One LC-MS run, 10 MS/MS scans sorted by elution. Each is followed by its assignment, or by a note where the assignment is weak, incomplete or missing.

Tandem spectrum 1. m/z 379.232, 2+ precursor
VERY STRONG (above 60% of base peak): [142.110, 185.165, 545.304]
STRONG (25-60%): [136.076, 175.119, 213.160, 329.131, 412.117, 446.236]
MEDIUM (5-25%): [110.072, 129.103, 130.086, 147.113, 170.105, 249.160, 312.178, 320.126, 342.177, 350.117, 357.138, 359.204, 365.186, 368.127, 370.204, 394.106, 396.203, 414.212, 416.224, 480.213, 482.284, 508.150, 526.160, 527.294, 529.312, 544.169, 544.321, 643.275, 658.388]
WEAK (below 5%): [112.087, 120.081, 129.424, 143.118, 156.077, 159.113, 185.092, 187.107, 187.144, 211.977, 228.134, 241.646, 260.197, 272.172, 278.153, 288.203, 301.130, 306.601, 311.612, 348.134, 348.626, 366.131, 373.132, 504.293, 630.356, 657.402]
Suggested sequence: VLVSPSR
Confidence: high
Monoisotopic mass: 756.4494 Da; Bond coverage: 5 of 6; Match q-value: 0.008; Protein's organism: Mycobacterium tuberculosis
Fragment assignments: 112.087 is immonium R-NH3, 175.119 is y1, 185.165 is a2, 213.160 is b2, 342.177 is y3-NH3, 359.204 is y3, 446.236 is y4, 527.294 is y5-H2O, 545.304 is y5, 658.388 is y6

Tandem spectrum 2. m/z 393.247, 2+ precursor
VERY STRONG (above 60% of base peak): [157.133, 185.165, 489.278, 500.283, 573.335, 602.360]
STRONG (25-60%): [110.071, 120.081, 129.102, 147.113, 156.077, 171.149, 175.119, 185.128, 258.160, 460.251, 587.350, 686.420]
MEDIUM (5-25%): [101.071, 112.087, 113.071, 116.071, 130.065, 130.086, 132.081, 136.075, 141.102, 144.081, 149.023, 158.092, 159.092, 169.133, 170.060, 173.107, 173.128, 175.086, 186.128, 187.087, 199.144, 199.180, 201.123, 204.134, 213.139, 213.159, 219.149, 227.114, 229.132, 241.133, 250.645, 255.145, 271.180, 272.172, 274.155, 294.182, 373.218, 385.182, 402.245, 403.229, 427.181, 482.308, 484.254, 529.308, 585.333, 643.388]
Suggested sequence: VIISTPR
Confidence: high
Not ruled out: VLLSTPR (very low)
Mass alone cannot separate the I and L versions.
Monoisotopic mass: 784.4807 Da; Bond coverage: 6 of 6
Fragment assignments (first sequence): 112.087 is immonium R-NH3, 158.092 is y1-NH3, 175.119 is y1, 185.165 is a2, 213.159 is b2, 255.145 is y2-NH3, 272.172 is y2, 373.218 is y3, 460.251 is y4, 573.335 is y5, 686.420 is y6

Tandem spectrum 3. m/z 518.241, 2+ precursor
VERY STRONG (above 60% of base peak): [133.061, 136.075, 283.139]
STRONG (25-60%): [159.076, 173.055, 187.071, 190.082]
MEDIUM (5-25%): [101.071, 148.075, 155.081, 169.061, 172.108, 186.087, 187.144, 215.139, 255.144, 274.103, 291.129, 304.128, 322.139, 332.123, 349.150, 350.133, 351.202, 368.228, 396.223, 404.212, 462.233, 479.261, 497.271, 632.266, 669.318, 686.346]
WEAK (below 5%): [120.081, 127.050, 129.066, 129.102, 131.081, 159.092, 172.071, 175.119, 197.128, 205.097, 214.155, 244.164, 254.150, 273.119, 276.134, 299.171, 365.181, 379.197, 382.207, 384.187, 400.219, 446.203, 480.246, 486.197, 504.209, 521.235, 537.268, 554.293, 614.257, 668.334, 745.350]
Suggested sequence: unassigned

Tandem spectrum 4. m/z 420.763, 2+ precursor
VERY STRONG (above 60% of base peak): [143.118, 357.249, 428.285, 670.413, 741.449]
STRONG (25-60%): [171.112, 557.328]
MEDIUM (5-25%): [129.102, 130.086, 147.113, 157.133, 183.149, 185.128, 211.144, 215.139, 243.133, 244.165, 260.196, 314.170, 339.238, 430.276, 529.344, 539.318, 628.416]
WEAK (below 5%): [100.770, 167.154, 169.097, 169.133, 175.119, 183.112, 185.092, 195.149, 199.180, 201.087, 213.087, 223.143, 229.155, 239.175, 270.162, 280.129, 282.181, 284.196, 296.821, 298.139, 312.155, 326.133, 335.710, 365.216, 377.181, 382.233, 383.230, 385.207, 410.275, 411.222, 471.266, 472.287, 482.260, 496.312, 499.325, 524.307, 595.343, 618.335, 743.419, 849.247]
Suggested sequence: VALEAPLK
Confidence: very high
Monoisotopic mass: 839.5117 Da; Bond coverage: 7 of 7; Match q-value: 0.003; Protein's organism: Mycobacterium tuberculosis
Fragment assignments: 129.102 is y1-H2O, 130.086 is y1-NH3, 143.118 is a2, 147.113 is y1, 157.133 is int(AL-CO), 169.097 is int(AP), 171.112 is b2, 183.149 is int(PL-CO), 185.128 is int(AL), 201.087 is int(EA), 211.144 is int(PL), 215.139 is int(LE-CO), 243.133 is int(LE), 260.196 is y2, 270.162 is y5-H2O++, 280.129 is int(EAP-H2O), 282.181 is int(APL), 284.196 is b3, 298.139 is int(EAP), 314.170 is int(ALE), 335.710 is y6++, 339.238 is y3-H2O, 357.249 is y3, 385.207 is int(ALEA), 410.275 is y4-H2O, 428.285 is y4, 539.318 is y5-H2O, 557.328 is y5, 670.413 is y6, 741.449 is y7
Likely co-fragmented peptide: DPVVAALR, charge 2, m/z 420.75; its peaks: 175.119 is y1, 213.087 is b2, 312.155 is b3, 411.222 is b4, 430.276 is y4, 482.260 is b5, 529.344 is y5, 628.416 is y6

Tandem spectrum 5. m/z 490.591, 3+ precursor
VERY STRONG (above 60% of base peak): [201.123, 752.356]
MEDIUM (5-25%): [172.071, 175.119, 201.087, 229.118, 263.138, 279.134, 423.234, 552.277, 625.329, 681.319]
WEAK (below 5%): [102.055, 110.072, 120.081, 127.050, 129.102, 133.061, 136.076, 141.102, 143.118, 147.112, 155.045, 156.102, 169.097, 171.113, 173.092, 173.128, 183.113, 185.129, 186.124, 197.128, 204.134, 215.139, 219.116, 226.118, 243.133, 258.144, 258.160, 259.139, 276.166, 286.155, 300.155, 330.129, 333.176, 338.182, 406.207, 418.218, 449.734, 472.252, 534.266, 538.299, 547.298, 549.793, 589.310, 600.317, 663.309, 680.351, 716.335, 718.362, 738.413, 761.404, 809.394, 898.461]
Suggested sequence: NVLAAGEADVHFAR
Confidence: very low
Fragment assignments: 102.055 is immonium E, 110.072 is immonium H, 120.081 is immonium F, 175.119 is y1, 186.124 is a2
Likely co-fragmented peptide: DIAEEFTR, charge 2, m/z 490.74; its peaks: 229.118 is b2, 276.166 is y2, 300.155 is b3, 423.234 is y3, 552.277 is y4, 681.319 is y5, 752.356 is y6

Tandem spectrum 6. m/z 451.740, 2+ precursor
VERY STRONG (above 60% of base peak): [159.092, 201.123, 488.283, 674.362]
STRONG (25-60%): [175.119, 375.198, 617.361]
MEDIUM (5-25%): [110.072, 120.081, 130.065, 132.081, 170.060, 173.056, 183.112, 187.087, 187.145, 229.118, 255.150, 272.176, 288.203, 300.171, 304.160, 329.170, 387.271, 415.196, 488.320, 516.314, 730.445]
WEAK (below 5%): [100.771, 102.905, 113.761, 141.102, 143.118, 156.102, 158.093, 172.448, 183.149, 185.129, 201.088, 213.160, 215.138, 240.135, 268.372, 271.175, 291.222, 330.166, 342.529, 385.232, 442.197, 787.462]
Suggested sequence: DLWLAER
Confidence: high
Monoisotopic mass: 901.4658 Da; Bond coverage: 5 of 6; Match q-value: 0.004; Protein's organism: Mycobacterium tuberculosis
Fragment assignments: 158.093 is y1-NH3, 159.092 is immonium W, 175.119 is y1, 185.129 is int(LA), 201.088 is int(AE), 201.123 is a2, 229.118 is b2, 272.176 is int(LW-CO), 300.171 is int(LW), 304.160 is y2, 329.170 is y5-NH3++, 375.198 is y3, 415.196 is b3, 488.283 is y4, 674.362 is y5

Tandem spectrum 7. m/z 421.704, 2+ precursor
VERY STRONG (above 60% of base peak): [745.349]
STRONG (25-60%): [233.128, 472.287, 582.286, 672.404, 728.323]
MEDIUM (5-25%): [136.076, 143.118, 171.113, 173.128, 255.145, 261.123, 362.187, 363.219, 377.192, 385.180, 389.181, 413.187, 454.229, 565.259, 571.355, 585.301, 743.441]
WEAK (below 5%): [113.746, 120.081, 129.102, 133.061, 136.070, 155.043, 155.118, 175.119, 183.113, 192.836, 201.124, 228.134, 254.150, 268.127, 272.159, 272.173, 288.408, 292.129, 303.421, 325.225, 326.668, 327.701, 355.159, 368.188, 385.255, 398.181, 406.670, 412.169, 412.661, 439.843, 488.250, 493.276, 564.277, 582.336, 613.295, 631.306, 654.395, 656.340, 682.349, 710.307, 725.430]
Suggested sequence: no confident match
Several fragments fit a peptide of similar m/z: VATVSLPR, charge 2, m/z 421.76; its peaks: 171.113 is b2, 175.119 is y1, 272.159 is b3, 272.173 is y2, 385.255 is y3, 472.287 is y4, 571.355 is y5, 672.404 is y6, 743.441 is y7

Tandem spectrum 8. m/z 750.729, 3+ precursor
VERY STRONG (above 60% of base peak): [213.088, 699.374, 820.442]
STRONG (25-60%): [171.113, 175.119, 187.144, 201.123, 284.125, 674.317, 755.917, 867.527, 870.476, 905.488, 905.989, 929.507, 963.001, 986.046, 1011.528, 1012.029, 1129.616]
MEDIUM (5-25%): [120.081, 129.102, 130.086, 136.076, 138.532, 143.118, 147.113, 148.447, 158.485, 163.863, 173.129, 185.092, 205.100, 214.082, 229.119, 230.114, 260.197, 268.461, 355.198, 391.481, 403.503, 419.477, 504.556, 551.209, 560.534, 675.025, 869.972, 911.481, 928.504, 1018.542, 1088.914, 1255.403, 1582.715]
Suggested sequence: IDPDAVELPAWYRPNPGLAR
Confidence: high
Monoisotopic mass: 2249.1593 Da; Bond coverage: 8 of 19; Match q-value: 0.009; Protein's organism: Mycobacterium tuberculosis
Fragment assignments: 136.076 is immonium Y, 175.119 is y1, 201.123 is a2, 229.119 is b2, 284.125 is int(PDA), 699.374 is y12++, 755.917 is y13++, 820.442 is y14++, 869.972 is y15++, 905.488 is y16++, 905.989 is y16++ iso1, 963.001 is y17++, 1011.528 is y18++, 1012.029 is y18++ iso1

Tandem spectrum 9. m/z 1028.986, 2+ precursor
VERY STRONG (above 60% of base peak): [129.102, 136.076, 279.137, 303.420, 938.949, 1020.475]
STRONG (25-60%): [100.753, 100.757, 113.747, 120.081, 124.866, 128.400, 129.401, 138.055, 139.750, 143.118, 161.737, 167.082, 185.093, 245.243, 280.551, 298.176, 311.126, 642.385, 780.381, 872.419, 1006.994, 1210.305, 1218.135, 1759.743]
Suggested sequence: unidentified

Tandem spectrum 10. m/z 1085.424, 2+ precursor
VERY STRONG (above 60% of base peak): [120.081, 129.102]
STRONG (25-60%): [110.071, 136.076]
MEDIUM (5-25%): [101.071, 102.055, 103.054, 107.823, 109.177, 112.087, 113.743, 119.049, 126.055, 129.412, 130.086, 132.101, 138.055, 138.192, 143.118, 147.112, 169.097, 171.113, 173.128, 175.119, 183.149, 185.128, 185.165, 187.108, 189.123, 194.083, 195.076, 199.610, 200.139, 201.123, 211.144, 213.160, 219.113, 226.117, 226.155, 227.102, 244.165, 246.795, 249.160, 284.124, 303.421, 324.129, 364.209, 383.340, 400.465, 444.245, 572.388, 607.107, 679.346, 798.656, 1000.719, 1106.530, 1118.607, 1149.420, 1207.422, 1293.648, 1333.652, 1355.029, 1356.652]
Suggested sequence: no peptide assigned

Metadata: The study covers Homo sapiens and Mycobacterium tuberculosis H37Rv. EBC lyophilised; 35 µg protein in 5% SDS, TCEP/chloroacetamide, S-Trap trypsin digestion; nanoLC C18 50 cm, 60 min gradient, Q Exactive HF-X DDA top12 HCD; Mascot search against human and M. tuberculosis H37Rv. Recorded for this sample: material: exhaled breath condensate; extract: total protein, trypsin digest. The protein sample was treated with trypsin for digestion. Note that the instrument was Q Exactive HF-X.